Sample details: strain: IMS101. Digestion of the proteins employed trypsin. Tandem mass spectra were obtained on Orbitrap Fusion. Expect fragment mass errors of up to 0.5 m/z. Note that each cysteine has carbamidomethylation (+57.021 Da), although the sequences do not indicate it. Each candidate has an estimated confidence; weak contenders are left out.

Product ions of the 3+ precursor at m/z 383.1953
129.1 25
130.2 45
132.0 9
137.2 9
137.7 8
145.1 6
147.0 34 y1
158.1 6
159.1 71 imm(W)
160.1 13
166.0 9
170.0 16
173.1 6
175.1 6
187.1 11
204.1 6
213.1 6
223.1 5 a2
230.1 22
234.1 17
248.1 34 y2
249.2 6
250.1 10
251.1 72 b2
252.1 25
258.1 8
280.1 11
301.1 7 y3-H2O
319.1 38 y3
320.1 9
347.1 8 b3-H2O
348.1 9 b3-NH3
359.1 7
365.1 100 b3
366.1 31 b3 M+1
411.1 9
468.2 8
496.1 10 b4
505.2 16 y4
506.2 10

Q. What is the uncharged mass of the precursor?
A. Take the m/z, subtract 1.00728, multiply what remains by 3, and you get 1146.564 Da.

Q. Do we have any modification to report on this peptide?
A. Modifications to report: none.

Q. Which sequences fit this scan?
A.
  IHNMFWATK (prob. 99%)

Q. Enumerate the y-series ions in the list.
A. y1, y2, y3 and y4.

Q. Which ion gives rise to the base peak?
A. The annotation at m/z 365.1 is b3, which stands for the first 3 residues (IHN), charge 1+.